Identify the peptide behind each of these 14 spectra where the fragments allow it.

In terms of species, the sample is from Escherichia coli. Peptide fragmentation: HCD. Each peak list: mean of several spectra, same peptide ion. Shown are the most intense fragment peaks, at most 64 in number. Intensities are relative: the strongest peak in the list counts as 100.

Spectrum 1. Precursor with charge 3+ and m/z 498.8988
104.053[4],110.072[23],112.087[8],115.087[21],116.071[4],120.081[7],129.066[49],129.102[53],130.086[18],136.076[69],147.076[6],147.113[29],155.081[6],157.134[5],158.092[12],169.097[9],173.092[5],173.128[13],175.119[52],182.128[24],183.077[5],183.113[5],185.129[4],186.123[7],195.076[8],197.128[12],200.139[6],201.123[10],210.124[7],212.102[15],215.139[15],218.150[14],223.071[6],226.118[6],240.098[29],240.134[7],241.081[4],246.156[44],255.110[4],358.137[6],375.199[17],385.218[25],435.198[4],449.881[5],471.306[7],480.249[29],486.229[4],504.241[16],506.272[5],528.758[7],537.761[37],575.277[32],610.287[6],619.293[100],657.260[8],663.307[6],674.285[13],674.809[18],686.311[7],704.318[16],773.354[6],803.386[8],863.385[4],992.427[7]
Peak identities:
- imm R-NH3, 112.087
- imm Y, 136.076
- y(1)-NH3, 158.092
- y(1), 175.119
- b(2)-H2O, 240.098
- b(2)-NH3, 241.081
- y(2), 246.156
- y(3), 375.199
- internal RVE, 385.218
- internal YDR, 435.198
- y(8)^2, 480.249
- y(4)-H2O, 486.229
- y(4), 504.241
- y(9)-H2O^2, 528.758
- y(9)^2, 537.761
- y(5), 575.277
- y(10)-H2O^2, 610.287
- y(10)^2, 619.293
- b(5)-H2O, 674.285
- y(11)-NH3^2, 674.809
- y(6)-H2O, 686.311
- y(6), 704.318
- b(6)-H2O, 773.354
- y(7), 803.386
Best hit: EQYDRVEAEEAR, 99%
Mods: none
Share of listed intensity explained: 55%

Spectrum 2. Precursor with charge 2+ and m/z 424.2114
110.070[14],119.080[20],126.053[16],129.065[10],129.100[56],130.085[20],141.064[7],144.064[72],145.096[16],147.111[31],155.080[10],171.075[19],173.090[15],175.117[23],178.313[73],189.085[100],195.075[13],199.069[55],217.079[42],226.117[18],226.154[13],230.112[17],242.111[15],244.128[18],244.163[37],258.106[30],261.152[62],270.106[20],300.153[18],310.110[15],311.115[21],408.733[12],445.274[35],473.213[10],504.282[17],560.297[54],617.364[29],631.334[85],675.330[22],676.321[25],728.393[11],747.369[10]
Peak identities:
- y(1)-H2O, 129.100
- y(1)-NH3, 130.085
- internal TA-CO, 145.096
- y(1), 147.111
- internal TA-H2O, 155.080
- internal TA, 173.090
- a(2), 189.085
- b(2)-H2O, 199.069
- b(2), 217.079
- y(2)-NH3, 244.128
- internal ADA, 258.106
- y(2), 261.152
- b(3)-H2O, 270.106
- internal DAL, 300.153
- y(4), 445.274
- y(5), 560.297
- y(6), 631.334
Best hit: DTADALNK, 99%
Mods: none
Share of listed intensity explained: 55%

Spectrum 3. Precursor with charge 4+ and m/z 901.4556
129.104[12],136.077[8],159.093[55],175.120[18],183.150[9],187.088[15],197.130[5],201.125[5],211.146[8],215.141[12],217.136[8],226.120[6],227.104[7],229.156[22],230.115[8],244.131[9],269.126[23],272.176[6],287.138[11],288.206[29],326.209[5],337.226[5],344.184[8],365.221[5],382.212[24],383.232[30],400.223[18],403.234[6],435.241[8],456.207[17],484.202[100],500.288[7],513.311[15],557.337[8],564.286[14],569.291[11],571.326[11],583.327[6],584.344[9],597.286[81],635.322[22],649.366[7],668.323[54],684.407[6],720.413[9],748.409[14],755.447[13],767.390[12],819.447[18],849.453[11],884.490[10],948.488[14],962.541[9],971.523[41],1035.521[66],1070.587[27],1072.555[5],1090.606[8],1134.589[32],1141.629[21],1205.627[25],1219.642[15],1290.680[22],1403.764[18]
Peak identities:
- y(1), 175.120
- y(2), 288.206
- y(3), 403.234
- y(5), 649.366
- y(6), 720.413
- y(7), 849.453
- y(8), 962.541
- y(9), 1090.606
- y(10), 1219.642
- y(11), 1290.680
- y(12), 1403.764
Best hit: EMETN(+0.98)GTIDPEEAIRRAATILAEQLEAFVDLR, 90%
Mods: deamidation on N5
Share of listed intensity explained: 13%

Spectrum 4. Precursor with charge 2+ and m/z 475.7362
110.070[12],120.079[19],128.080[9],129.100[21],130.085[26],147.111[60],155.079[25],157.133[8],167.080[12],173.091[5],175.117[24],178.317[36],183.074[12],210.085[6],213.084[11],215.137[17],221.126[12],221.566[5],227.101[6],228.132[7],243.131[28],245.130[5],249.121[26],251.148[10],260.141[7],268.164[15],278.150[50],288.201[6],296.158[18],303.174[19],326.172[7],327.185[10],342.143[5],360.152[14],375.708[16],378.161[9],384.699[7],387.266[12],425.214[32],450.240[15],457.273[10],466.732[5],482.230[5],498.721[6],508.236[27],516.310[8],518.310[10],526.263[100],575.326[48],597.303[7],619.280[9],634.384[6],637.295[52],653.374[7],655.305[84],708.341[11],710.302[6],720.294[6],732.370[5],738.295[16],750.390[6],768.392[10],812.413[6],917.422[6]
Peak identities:
- imm F, 120.079
- y(1)-H2O, 129.100
- y(1)-NH3, 130.085
- y(1), 147.111
- a(2), 155.079
- b(2), 183.074
- internal LE-CO, 215.137
- internal TF-CO, 221.126
- internal LE, 243.131
- internal TF, 249.121
- y(2)-H2O, 260.141
- a(3), 268.164
- y(2), 278.150
- b(3), 296.158
- internal ETF-H2O, 360.152
- internal ETF, 378.161
- y(6)^2, 384.699
- parent-H2O^2, 466.732
- b(5)-H2O, 508.236
- y(5)-H2O, 637.295
- y(5), 655.305
- y(6)-H2O, 750.390
- y(6), 768.392
Best hit: E(-18.01)ALETFMK, 99%
Mods: cyclisation to pyroglutamate on E1
Share of listed intensity explained: 50%

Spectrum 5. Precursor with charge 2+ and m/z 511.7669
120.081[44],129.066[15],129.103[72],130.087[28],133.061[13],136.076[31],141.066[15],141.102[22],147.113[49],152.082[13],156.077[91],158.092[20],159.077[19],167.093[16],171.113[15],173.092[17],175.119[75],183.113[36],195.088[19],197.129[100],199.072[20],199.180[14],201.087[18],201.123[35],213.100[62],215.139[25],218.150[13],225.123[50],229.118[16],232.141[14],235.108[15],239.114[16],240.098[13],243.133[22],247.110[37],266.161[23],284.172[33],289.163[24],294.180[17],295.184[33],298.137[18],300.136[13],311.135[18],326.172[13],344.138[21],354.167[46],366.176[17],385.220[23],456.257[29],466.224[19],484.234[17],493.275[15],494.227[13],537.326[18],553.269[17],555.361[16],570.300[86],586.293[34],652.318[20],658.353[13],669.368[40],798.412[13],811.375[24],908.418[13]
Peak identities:
- y(1)-H2O, 129.103
- y(1)-NH3, 130.087
- y(1), 147.113
- a(2), 197.129
- b(2), 225.123
- y(2)-H2O, 266.161
- y(2), 284.172
- a(3), 326.172
- b(3), 354.167
- y(3), 385.220
- y(4), 456.257
- y(5)-NH3, 553.269
- y(5), 570.300
- y(6), 669.368
- y(7), 798.412
Best hit: E(-18.01)LEVNATHK, 99%
Mods: cyclisation to pyroglutamate on E1
Share of listed intensity explained: 35%

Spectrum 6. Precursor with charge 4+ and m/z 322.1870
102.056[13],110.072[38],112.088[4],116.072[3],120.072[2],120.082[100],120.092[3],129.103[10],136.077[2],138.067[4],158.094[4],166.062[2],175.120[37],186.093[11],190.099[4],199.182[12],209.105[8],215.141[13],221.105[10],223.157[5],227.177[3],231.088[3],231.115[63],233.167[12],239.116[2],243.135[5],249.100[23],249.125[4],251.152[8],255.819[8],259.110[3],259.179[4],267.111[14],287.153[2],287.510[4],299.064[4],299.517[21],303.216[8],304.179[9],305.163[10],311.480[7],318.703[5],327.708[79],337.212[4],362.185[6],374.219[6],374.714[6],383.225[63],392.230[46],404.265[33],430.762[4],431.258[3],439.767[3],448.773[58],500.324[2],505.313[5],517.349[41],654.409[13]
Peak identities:
- a(1), 102.056
- imm H, 110.072
- imm R-NH3, 112.088
- imm F, 120.082
- y(1)-NH3, 158.094
- y(1), 175.120
- internal IL-CO, 199.182
- internal LT, 215.141
- internal HL-CO, 223.157
- internal IL, 227.177
- internal EH-CO, 239.116
- internal LE, 243.135
- internal EH-H2O, 249.100
- a(2), 249.125
- internal HL, 251.152
- b(2)-H2O, 259.110
- y(4)^2, 259.179
- internal EH, 267.111
- y(7)^3, 299.517
- y(2), 303.216
- y(5)-H2O^2, 318.703
- y(5)^2, 327.708
- y(8)^3, 337.212
- y(6)-H2O^2, 383.225
- y(6)^2, 392.230
- y(3), 404.265
- y(7)-H2O^2, 439.767
- y(7)^2, 448.773
- y(4)-NH3, 500.324
- y(8)^2, 505.313
- y(4), 517.349
- y(5), 654.409
Best hit: EFILEHLTKR, 99%
Mods: none
Share of listed intensity explained: 77%

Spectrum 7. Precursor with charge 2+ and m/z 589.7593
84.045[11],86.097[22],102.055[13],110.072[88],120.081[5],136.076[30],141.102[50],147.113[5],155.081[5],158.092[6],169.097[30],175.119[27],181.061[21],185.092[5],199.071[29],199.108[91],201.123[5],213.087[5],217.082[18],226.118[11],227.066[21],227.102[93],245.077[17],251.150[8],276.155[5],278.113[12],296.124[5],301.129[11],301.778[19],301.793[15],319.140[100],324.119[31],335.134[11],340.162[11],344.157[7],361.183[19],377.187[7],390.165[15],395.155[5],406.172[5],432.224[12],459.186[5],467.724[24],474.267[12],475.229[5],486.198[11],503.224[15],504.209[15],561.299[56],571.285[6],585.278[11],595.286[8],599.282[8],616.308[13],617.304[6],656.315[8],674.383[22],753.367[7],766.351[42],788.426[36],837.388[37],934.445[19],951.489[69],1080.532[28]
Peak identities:
- imm E-H2O, 84.045
- imm L/I, 86.097
- a(1), 102.055
- imm H, 110.072
- imm Y, 136.076
- a(2), 217.082
- internal PAG, 226.118
- b(2)-H2O, 227.066
- b(2), 245.077
- y(2)-H2O, 301.129
- y(2), 319.140
- b(3)-H2O, 324.119
- internal GNY, 335.134
- internal PAGN, 340.162
- b(4)-H2O, 395.155
- internal AGNY, 406.172
- y(3), 432.224
- y(8)^2, 467.724
- internal PAGNY, 503.224
- y(4), 595.286
- internal PAGNYI, 616.308
- internal PAGNYI isotope, 617.304
- y(6), 766.351
- y(7), 837.388
- y(8), 934.445
Best hit: EDPAGNYIHY, 99%
Mods: none
Share of listed intensity explained: 42%

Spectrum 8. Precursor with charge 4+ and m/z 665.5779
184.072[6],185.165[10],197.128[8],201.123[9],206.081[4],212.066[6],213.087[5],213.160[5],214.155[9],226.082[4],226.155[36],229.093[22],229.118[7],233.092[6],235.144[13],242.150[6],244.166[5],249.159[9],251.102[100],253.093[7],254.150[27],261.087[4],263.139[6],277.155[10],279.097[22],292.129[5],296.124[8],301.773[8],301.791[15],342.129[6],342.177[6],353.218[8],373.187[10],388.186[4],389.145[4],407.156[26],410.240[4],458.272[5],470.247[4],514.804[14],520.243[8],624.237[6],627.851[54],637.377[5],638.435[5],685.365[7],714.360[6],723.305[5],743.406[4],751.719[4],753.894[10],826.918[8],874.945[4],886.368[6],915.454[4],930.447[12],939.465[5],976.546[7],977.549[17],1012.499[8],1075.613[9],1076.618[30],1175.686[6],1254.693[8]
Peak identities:
- internal PV, 197.128
- internal VE-CO, 201.123
- internal DP, 213.087
- internal QL-CO, 214.155
- internal VE, 229.118
- internal YV-CO, 235.144
- internal QL, 242.150
- internal LY-CO, 249.159
- a(2), 251.102
- internal HD, 253.093
- b(2)-H2O, 261.087
- internal YV, 263.139
- internal LY, 277.155
- b(2), 279.097
- internal YQ, 292.129
- internal DPE, 342.129
- b(3)-H2O, 389.145
- b(3), 407.156
- y(4), 458.272
- y(9)^2, 514.804
- b(4), 520.243
- y(11)^2, 627.851
- y(12)^2, 685.365
- y(19)^3, 751.719
- y(13)^2, 753.894
- y(15)^2, 874.945
- y(16)^2, 939.465
- y(11), 1254.693
Best hit: DYQLYVENQHDPEPAVFRPVSR, 90%
Mods: none
Share of listed intensity explained: 53%

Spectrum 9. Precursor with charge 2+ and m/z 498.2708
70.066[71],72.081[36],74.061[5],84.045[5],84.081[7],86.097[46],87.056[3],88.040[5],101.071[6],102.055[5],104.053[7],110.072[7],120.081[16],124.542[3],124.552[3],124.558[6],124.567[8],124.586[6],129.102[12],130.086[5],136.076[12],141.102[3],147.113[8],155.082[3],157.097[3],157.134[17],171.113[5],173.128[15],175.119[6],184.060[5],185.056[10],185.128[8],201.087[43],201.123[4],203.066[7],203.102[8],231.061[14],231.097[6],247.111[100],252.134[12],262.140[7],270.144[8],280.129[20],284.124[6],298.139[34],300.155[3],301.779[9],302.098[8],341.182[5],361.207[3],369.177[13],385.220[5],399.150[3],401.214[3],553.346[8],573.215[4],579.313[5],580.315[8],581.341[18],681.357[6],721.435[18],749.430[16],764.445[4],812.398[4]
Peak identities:
- imm P, 70.066
- imm V, 72.081
- imm L/I, 86.097
- a(1), 88.040
- imm M, 104.053
- y(2), 247.111
- b(3), 385.220
- a(5), 553.346
- b(5), 581.341
- a(7), 721.435
- b(7), 749.430
Best hit: DRLPVPAPM, 90%
Mods: none
Share of listed intensity explained: 43%

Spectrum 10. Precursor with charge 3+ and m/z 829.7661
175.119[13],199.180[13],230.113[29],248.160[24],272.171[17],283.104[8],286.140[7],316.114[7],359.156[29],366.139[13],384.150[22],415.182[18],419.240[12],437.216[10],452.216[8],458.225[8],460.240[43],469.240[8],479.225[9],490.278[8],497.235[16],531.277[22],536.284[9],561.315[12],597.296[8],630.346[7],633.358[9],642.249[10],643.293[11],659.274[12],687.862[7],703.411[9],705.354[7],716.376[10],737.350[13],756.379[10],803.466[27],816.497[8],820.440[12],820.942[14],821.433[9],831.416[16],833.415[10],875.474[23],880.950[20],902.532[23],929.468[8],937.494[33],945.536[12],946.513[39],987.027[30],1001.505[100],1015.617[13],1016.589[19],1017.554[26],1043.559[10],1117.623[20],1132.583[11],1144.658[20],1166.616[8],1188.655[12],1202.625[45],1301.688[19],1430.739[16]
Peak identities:
- y(2), 248.160
- b(3)-H2O, 283.104
- b(4)-H2O, 384.150
- y(4), 460.240
- b(5)-H2O, 497.235
- y(5), 531.277
- y(6), 630.346
- y(13)^2, 687.862
- b(15)-H2O^2, 756.379
- y(16)^2, 831.416
- y(17)^2, 880.950
- b(18)^2, 929.468
- y(18)^2, 937.494
- y(19)^2, 987.027
- y(20)^2, 1043.559
- y(11), 1166.616
Best hit: EGNTLVIVTADHAHASQIVAPDTK, 90%
Mods: none
Share of listed intensity explained: 26%

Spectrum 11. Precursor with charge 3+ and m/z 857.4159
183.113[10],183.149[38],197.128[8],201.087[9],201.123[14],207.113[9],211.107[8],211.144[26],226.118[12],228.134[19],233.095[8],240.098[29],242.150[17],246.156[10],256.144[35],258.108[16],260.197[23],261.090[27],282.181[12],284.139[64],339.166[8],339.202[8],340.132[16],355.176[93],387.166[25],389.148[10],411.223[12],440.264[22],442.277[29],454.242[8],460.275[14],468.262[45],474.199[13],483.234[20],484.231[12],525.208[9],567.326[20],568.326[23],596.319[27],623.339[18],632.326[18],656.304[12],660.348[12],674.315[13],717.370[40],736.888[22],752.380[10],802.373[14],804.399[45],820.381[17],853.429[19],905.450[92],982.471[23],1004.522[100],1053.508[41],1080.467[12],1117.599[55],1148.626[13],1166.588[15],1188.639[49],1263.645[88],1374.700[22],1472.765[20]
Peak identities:
- b(2)-H2O, 240.098
- b(2), 258.108
- y(2), 260.197
- internal PLA, 282.181
- internal QPL, 339.202
- b(3)-H2O, 387.166
- internal QME, 389.148
- internal PLAE, 411.223
- y(4), 460.275
- b(4)-H2O, 474.199
- y(5), 623.339
- y(11)^2, 632.326
- b(6)-H2O, 674.315
- y(13)-H2O^2, 736.888
- y(6), 752.380
- b(7)-H2O, 802.373
- b(7), 820.381
- y(7), 853.429
- y(8), 982.471
- y(9), 1053.508
- b(9), 1080.467
- y(10), 1166.588
- y(11), 1263.645
- y(13)-H2O, 1472.765
Best hit: EQFSSLQMEVQPLAETEYAELK, 99%
Mods: none
Share of listed intensity explained: 31%

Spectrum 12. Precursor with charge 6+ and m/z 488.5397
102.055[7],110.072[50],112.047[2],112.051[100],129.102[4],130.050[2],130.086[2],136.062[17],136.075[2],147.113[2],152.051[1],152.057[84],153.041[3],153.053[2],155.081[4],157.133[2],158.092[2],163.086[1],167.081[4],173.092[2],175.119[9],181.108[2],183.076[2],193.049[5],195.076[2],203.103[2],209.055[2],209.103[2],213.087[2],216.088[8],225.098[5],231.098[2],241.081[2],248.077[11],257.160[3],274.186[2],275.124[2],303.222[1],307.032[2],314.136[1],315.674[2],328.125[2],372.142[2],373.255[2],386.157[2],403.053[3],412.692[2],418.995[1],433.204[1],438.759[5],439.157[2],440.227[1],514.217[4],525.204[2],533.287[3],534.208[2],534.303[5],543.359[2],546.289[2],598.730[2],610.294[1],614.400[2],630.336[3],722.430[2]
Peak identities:
- a(1), 102.055
- imm H, 110.072
- a(2), 173.092
- b(2)-H2O, 183.076
- y(3), 328.125
Best hit: EATEEELAHGHVHGAHDHHHDHDHDG, 60%

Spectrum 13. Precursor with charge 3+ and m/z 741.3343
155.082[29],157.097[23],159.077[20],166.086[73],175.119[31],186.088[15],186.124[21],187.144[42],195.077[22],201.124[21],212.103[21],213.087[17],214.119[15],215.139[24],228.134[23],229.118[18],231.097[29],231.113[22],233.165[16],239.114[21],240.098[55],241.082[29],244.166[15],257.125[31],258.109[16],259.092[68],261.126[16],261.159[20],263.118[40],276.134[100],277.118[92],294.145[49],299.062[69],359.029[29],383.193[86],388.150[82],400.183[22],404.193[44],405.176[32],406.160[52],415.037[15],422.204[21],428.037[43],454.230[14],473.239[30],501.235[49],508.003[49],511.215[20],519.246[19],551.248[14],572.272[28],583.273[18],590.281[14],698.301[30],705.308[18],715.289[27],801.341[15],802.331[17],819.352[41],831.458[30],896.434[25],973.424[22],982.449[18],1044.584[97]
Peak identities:
- y(1), 166.086
- a(2), 231.097
- b(2)-H2O, 241.082
- b(2), 259.092
- y(2)-H2O, 276.134
- y(2)-NH3, 277.118
- y(2), 294.145
- internal PGID, 383.193
- b(3)-H2O, 388.150
- internal DANV, 400.183
- y(3)-H2O, 404.193
- y(3)-NH3, 405.176
- b(3), 406.160
- y(3), 422.204
- internal PGIDA, 454.230
- b(4)-H2O, 501.235
- b(4), 519.246
- b(5)-H2O, 572.272
- internal PGIDAE, 583.273
- b(5), 590.281
- b(6), 705.308
- b(7)-H2O, 801.341
- b(7)-NH3, 802.331
- b(7), 819.352
- b(9), 973.424
Best hit: EEFLADNPGIDAEDANVQQF, 99%
Mods: none
Share of listed intensity explained: 49%

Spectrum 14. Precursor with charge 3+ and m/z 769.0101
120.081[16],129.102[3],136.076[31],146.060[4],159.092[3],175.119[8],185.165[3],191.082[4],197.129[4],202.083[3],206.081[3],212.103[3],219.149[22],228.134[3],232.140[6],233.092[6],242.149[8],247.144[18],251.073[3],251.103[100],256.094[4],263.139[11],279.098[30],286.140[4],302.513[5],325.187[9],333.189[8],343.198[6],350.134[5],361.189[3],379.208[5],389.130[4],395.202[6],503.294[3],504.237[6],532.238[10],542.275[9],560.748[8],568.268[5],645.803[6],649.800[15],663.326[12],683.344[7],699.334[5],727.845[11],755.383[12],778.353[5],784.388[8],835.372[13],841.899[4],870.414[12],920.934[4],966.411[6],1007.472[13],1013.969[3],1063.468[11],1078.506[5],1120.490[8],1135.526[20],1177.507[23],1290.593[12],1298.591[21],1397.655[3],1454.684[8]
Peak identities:
- imm F, 120.081
- imm Y, 136.076
- y(1), 175.119
- y(2), 232.140
- a(2), 251.103
- internal VY, 263.139
- b(2), 279.098
- internal DLG, 286.140
- b(3), 350.134
- y(3), 379.208
- internal DGTD, 389.130
- y(8)^2, 504.237
- y(4), 542.275
- y(10)^2, 568.268
- y(11)^2, 649.800
- y(12)^2, 699.334
- y(13)^2, 727.845
- y(6), 755.383
- y(14)^2, 784.388
- y(15)^2, 841.899
- y(7), 870.414
- y(17)^2, 920.934
- y(19)^2, 1013.969
- y(9), 1078.506
- y(10), 1135.526
- y(12), 1397.655
- y(13), 1454.684
Best hit: DYADGTDLGVYGAHDNVYFGR, 99%
Mods: none
Share of listed intensity explained: 55%